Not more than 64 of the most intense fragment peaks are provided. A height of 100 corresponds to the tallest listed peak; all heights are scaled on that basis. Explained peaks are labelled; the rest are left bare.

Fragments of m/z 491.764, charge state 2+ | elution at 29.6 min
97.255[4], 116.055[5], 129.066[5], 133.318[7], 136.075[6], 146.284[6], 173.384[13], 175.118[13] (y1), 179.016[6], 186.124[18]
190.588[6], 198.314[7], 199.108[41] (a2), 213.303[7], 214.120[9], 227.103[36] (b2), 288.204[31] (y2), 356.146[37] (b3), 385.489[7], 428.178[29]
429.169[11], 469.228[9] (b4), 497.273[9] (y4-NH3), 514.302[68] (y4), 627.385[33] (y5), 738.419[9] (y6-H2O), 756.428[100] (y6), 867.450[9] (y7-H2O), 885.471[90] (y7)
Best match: PEELPELR
P(correct): 0.99
Modified residues: none
Molecular formula: C43H71N11O15
Calculated mass: 981.5131 Da
Share of listed intensity explained: 77%
Backbone bonds with an ion: 6 of 7
Protein: Mycothiol S-conjugate amidase (mca1, A0A0D8FYB5)
Position in protein: 59-66
Observed mass: 981.513 Da
Specificity: one end was not made by the enzyme

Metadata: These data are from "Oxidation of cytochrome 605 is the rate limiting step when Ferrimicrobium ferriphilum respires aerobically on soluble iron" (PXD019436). Taxon: Ferrimicrobium acidiphilum DSM 19497. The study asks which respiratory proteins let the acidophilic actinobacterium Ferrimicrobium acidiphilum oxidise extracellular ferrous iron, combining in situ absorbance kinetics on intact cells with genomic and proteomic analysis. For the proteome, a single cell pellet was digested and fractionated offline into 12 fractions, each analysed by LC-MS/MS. The sample: strain: DSM 19497; material: cells. The digestion used trypsin. Fragmentation was carried out by HCD, with Orbitrap Fusion as the instrument.